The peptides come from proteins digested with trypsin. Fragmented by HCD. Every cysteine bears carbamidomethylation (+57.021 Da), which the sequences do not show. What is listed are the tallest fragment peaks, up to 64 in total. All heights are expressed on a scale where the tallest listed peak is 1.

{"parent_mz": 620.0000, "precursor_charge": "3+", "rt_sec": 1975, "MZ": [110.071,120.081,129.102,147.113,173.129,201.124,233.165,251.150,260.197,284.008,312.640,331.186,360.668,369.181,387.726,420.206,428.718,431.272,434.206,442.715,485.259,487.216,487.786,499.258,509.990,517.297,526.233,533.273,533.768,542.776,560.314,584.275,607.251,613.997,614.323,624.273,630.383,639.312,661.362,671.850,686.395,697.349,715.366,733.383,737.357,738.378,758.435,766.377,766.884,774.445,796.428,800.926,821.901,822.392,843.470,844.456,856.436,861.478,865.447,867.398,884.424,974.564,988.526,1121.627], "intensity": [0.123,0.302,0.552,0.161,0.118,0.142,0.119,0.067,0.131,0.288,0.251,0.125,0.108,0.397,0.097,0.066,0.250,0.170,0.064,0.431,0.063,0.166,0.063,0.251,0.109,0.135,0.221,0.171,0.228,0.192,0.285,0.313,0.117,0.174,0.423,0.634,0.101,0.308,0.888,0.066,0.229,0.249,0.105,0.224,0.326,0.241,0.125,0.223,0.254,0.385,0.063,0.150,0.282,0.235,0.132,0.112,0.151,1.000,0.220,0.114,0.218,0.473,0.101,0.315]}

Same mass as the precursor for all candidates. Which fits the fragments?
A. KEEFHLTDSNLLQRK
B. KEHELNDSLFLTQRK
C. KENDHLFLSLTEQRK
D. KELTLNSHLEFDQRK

C.

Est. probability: 99%
Labelled peaks: y7 861.478 | y5 661.362 | b5 624.273 | y1-H2O 129.102 | y8 974.564 | b7++ 442.715 | prec-NH3+++ 614.323 | b6++ 369.181 | y6 774.445 | b6 737.357 | y9 1121.627 | imm(F) 120.081 | y4 560.314 | b8++ 499.258 | b5++ 312.640 | y11++ 686.395 | b9-H2O++ 533.768 | y14++ 865.447 | b7 884.424 | b9++ 542.776 | prec-H2O+++ 613.997 | y3 431.272 | b4 487.216 | y1 147.113 | b14++ 856.436 | y13++ 800.926 | LS internal 201.124 | y7-H2O 843.470 | y5++ 331.186 | imm(H) 110.071 | LS-CO internal 173.129 | b5-NH3 607.251 | b7-NH3 867.398 | y7-NH3 844.456 | b6-NH3++ 360.668 | y6++ 387.726 | HL internal 251.150 | b7-NH3++ 434.206 | y8++ 487.786